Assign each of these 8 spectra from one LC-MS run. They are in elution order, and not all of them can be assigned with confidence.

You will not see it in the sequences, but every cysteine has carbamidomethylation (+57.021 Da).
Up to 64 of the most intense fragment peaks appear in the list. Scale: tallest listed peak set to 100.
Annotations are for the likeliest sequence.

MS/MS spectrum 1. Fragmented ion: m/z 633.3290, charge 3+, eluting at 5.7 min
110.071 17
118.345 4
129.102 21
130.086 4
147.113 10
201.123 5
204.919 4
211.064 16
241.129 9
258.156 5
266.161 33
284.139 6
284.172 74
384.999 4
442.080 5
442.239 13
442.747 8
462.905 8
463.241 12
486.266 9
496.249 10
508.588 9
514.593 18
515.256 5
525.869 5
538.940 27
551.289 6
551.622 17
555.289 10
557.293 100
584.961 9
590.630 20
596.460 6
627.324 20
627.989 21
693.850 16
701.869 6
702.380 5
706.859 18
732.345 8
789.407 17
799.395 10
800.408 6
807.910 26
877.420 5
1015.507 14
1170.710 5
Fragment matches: 147.113 y1, 284.172 y2, 496.249 y4, 789.407 y6, 1015.507 y8, 706.859 y12^2, 557.293 y14^3, 486.266 b4, 442.239 b8^2, 555.289 b10^2, 701.869 b12^2, 807.910 b14^2, 129.102 y1-H2O, 130.086 y1-NH3, 266.161 y2-H2O, 799.395 b14-NH3^2, 201.123 a2, 627.324 precursor-H2O^3, 732.345 int. PEHRPD, 110.071 immonium H
Sequences that fit:
1. LDTRPGSRPEHRPDHK: 90%

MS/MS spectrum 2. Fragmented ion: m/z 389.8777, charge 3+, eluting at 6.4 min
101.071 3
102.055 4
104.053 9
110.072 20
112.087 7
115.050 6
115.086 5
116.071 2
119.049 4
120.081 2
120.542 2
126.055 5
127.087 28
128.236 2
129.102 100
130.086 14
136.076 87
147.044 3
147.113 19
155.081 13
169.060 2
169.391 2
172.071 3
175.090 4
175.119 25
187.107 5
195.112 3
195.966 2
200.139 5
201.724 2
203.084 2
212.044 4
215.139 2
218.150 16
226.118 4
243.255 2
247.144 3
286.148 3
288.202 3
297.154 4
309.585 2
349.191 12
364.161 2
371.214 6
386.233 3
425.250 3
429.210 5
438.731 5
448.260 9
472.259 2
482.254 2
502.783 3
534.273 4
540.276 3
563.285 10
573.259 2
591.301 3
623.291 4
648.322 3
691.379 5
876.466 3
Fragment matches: 147.113 y1, 218.150 y2, 349.191 y3, 448.260 y4, 563.285 y5, 691.379 y6, 876.466 y8, 438.731 y8^2, 502.783 y9^2, 129.102 y1-H2O, 130.086 y1-NH3, 200.139 y2-H2O, 429.210 int. ANKD, 104.053 immonium M, 136.076 immonium Y
Sequences that fit:
1. YKANKDVMAK: 99%

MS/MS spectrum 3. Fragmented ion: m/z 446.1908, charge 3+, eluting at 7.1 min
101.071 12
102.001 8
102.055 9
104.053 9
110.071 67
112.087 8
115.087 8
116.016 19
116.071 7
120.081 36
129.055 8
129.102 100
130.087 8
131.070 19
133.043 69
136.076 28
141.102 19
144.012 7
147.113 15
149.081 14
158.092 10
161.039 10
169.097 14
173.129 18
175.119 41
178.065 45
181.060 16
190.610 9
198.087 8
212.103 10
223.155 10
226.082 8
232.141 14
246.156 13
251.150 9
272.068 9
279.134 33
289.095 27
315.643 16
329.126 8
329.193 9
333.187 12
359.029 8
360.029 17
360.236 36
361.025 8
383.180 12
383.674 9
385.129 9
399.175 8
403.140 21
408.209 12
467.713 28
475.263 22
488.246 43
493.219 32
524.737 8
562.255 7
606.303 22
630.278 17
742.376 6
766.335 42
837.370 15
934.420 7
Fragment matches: 175.119 y1, 232.141 y2, 360.236 y3, 475.263 y4, 606.303 y5, 766.335 y6, 383.674 y6^2, 837.370 y7, 934.420 y8, 467.713 y8^2, 524.737 y9^2, 289.095 b2, 403.140 b3, 158.092 y1-NH3, 272.068 b2-NH3, 385.129 b3-H2O, 133.043 a1, 329.126 int. PAC, 101.071 immonium Q, 104.053 immonium M, 112.087 immonium R-NH3
Sequences that fit:
1. CQNPACMDKGR: 99%

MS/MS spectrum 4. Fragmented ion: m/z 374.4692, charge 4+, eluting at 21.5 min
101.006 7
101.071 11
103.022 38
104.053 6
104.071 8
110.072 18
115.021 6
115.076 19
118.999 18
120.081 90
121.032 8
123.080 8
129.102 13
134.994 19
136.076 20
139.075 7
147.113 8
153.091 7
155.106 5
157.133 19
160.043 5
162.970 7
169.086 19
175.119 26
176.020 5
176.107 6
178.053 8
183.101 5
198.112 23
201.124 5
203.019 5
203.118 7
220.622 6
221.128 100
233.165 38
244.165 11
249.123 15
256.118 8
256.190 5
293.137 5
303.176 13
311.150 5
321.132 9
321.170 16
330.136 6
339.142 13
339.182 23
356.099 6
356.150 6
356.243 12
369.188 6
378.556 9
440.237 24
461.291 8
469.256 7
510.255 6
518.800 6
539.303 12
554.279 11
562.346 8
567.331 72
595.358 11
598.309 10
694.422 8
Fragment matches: 175.119 y1, 303.176 y2, 440.237 y3, 220.622 y3^2, 539.303 y4, 461.291 y7^2, 518.800 y8^2, 567.331 y9^2, 378.556 y9^3, 249.123 b2, 221.128 a2, 369.188 int. PDR, 595.358 int. PDRLI, 694.422 int. PDRLIV, 101.071 immonium Q, 110.072 immonium H, 120.081 immonium F
Sequences that fit:
1. TFLPDRLIVHQR: 95%
2. TFLPDRLLVHQR: 5%
The sequence fits with Ile and with Leu.

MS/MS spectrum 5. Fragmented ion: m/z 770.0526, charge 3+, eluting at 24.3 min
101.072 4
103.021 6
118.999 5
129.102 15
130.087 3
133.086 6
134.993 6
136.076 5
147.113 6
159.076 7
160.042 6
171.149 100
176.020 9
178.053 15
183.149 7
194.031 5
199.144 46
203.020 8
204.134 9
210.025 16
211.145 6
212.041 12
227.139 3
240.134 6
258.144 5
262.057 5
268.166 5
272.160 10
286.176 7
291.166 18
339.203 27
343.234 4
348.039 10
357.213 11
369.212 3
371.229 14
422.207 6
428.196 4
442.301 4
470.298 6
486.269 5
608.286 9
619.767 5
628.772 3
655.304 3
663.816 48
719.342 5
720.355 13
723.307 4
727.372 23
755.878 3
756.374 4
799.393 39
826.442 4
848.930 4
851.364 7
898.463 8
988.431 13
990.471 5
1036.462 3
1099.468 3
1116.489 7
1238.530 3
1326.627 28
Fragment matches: 147.113 y1, 486.269 y5, 727.372 y8, 826.442 y9, 428.196 b5, 129.102 y1-H2O, 130.087 y1-NH3, 258.144 y2-NH3, 1238.530 b12-H2O, 101.072 immonium Q
Sequences that fit:
1. APGMAPQMEQQSLLVPGSPGGQK: 60%

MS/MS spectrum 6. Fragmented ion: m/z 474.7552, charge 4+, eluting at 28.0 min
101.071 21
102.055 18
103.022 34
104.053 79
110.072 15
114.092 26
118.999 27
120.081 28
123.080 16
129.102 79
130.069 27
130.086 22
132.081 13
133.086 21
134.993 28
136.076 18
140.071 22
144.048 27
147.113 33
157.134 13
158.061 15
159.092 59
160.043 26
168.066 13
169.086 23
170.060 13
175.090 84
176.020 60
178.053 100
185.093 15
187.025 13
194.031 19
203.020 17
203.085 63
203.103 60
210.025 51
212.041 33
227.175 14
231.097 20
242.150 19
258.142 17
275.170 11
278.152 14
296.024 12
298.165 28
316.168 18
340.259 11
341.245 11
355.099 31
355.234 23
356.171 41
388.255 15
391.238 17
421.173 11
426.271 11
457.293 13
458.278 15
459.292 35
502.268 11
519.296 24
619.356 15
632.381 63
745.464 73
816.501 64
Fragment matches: 147.113 y1, 275.170 y2, 388.255 y3, 459.292 y4, 231.097 b2, 129.102 y1-H2O, 130.086 y1-NH3, 258.142 y2-NH3, 203.103 a2, 101.071 immonium Q, 102.055 immonium E, 104.053 immonium M, 136.076 immonium Y, 159.092 immonium W
Sequences that fit:
1. TEWMDLKKEYLALQK: 90%
Looks chimeric with: MAILQIMK (2+, m/z 474.28): 203.085 b2, 278.152 y2, 316.168 b3, 391.238 y3, 519.296 y4, 632.381 y5, 745.464 y6, 816.501 y7

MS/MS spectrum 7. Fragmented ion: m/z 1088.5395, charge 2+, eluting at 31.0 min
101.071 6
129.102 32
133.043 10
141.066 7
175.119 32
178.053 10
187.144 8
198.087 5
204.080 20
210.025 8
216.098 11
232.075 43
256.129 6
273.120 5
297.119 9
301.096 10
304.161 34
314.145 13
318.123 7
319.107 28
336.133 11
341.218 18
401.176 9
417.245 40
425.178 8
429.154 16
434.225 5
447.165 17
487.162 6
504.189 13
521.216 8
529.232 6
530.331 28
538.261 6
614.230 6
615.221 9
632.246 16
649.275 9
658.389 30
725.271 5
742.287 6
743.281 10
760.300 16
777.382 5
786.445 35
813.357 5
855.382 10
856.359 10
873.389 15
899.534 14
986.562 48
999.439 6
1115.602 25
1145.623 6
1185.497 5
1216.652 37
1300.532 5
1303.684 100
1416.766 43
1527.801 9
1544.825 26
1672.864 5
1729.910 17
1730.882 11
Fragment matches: 175.119 y1, 304.161 y2, 417.245 y3, 530.331 y4, 658.389 y5, 786.445 y6, 899.534 y7, 986.562 y8, 1115.602 y9, 1216.652 y10, 1303.684 y11, 1416.766 y12, 1544.825 y13, 1729.910 y15, 232.075 b2, 319.107 b3, 447.165 b4, 504.189 b5, 632.246 b6, 760.300 b7, 873.389 b8, 1527.801 y13-NH3, 301.096 b3-H2O, 429.154 b4-H2O, 487.162 b5-NH3, 614.230 b6-H2O, 615.221 b6-NH3, 742.287 b7-H2O, 743.281 b7-NH3, 855.382 b8-H2O, 856.359 b8-NH3, 133.043 a1, 204.080 a2, 198.087 int. SQ-H2O, 216.098 int. SQ, 273.120 int. SQG, 314.145 int. QGQ, 401.176 int. SQGQ, 101.071 immonium Q
Sequences that fit:
1. CASQGQQLSTESLQQLLER: 99%

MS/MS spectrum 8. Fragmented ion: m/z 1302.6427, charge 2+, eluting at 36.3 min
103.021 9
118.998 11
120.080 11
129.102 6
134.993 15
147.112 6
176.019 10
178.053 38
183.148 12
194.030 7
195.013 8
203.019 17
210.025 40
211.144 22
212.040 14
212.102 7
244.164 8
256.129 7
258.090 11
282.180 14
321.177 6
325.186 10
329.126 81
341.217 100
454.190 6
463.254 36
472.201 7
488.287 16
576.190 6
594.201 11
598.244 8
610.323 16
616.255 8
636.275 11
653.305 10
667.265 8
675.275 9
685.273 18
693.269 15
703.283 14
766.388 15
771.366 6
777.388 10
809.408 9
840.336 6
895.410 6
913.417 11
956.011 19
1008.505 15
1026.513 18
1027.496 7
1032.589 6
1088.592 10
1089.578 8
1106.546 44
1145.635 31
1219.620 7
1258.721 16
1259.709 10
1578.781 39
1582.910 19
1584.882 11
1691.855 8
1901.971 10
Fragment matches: 147.112 y1, 321.177 y3, 809.408 y8, 1106.546 y11, 1219.620 y12, 1578.781 y15, 1691.855 y16, 1901.971 y18, 256.129 b3, 472.201 b5, 616.255 b7, 703.283 b8, 913.417 b10, 1026.513 b11, 129.102 y1-H2O, 454.190 b5-H2O, 598.244 b7-H2O, 685.273 b8-H2O, 895.410 b10-H2O, 1008.505 b11-H2O, 282.180 int. LPA, 120.080 immonium F
Sequences that fit:
1. SPASESGSPLLPDFLPAENGGFLSSK: 90%

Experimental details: Taxonomy: Mus musculus. Conditions of this sample: strain: C57BL/6; material: testis lysate; treatment: anti-TSSK2 immunoprecipitation; extract: co-immunoprecipitation on Protein G beads. The sample was digested using trypsin. The instrument was Q Exactive HF, and the fragmentation method was HCD.